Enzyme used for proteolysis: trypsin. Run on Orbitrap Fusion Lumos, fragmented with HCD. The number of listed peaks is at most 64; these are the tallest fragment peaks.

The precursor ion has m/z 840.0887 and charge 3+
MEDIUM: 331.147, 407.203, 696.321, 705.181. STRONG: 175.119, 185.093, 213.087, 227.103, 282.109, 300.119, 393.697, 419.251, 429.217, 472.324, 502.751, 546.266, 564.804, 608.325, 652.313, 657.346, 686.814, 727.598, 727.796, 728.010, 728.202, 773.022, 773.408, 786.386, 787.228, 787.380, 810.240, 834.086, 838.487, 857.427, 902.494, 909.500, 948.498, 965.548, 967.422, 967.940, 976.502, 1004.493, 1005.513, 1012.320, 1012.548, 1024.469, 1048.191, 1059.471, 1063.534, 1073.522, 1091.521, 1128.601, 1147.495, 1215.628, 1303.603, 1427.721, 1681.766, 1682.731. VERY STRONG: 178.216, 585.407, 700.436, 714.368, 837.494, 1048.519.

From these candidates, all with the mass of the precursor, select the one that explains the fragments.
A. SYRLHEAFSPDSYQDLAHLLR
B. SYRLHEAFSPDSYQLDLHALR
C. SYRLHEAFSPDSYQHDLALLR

Chosen: C (SYRLHEAFSPDSYQHDLALLR).

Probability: 0.99
Matched peaks:
175.119,y1
185.093,SP internal
213.087,PD internal
282.109,SPD-H2O internal
300.119,SPD internal
393.697,b6^2
407.203,b3
419.251,y7^2
429.217,b7^2
472.324,y4
502.751,b8^2
546.266,b9^2
564.804,y9^2
585.407,y5
608.325,y10^2
652.313,b11^2
657.346,b5
686.814,b12-H2O^2
700.436,y6
714.368,y12^2
786.386,b6
834.086,parent-H2O^3
837.494,y7
857.427,b7
965.548,y8
967.422,b16^2
976.502,a8
1004.493,b8
1059.471,b18^2
1063.534,a9
1073.522,b9-H2O
1091.521,b9
1128.601,y9
1215.628,y10
1303.603,b11
1427.721,y12
1681.766,b14